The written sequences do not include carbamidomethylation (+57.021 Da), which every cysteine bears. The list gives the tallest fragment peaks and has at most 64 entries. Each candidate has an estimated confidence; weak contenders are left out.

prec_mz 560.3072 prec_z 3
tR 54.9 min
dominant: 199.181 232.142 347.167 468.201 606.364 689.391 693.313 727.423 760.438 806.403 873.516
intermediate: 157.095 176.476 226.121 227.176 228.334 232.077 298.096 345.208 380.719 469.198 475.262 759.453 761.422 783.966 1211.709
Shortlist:
1) HCAVPQLIATLKN[+0.9840]GR (confidence 99%)
Modified residues: deamidation on N13 | Theoretical neutral mass: 1677.8985 Da | Precursor error: +0.8 ppm | Bonds covered: 9 of 14 | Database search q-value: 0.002 | Protein: Platelet factor 4 (Pf4, Q9Z126) | Residues: 70-84 | Species: Mus musculus | Observed mass: 1677.900 Da | Order not shown by the fragments: H1-C2, A3-V4, P5-Q6, T10-L11, G14-R15
Peak labels:
- y2, 232.142
- y3, 347.167
- y4, 475.262
- y6, 689.391
- y7, 760.438
- y7²⁺, 380.719
- y8, 873.516
- y11, 1211.709
- y11²⁺, 606.364
- b2, 298.096
- b4, 468.201
- b6, 693.313
- b7, 806.403
- LI-CO internal, 199.181
- PQ internal, 226.121
- LI internal, 227.176
- CA internal, 232.077

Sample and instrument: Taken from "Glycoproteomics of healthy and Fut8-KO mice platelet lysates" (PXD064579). Source organism: Mus musculus. The sample: material: platelet lysate; extract: HILIC glycopeptide enrichment of tryptic peptides. Enzymatic digestion was performed using trypsin. The instrument was Orbitrap Exploris 480, and the fragmentation method was HCD.